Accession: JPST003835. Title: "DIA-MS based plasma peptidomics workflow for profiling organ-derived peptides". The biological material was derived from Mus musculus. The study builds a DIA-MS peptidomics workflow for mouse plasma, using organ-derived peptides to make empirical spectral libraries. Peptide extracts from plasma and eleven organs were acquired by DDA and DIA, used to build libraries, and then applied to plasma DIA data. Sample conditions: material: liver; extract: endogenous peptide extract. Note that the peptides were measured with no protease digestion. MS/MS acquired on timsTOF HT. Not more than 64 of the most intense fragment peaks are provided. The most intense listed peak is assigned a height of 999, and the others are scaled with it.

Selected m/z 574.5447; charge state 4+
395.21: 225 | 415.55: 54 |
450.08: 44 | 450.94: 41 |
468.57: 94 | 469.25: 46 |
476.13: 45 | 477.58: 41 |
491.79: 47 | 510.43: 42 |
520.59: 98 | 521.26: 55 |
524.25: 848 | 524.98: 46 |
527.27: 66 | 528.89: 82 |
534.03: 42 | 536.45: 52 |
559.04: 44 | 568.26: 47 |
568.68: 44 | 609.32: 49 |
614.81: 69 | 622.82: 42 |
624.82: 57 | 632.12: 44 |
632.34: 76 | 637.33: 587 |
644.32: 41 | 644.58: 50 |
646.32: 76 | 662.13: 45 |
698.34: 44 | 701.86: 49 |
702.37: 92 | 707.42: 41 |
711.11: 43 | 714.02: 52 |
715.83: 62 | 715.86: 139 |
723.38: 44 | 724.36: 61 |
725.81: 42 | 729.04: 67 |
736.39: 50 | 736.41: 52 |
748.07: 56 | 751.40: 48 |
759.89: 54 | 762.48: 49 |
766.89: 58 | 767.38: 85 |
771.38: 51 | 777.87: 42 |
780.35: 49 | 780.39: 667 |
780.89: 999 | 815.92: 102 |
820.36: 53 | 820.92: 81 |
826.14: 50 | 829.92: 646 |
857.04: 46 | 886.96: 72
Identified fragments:
y3	395.21
y4	524.25
y5	637.33
y6	736.41
b11++	622.82
b11+++	415.55
b12++	715.86
b12+++	477.58
b13++	780.39
b13+++	520.59
b14++	829.92
b13-H2O++	771.38
b14-H2O++	820.92
b13++ isotope	780.89
Likeliest peptide: LSFPIRRDDGSWEVIEGYR
Match confidence: fairly high, 90%
Could also be: none
Modifications: none
Monoisotopic mass: 2294.1444 Da
Share of listed intensity explained: 62%
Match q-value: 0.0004
From protein: Glutamate dehydrogenase 1, mitochondrial (Glud1, P26443)
Position in protein: 118-136
Species: Mus musculus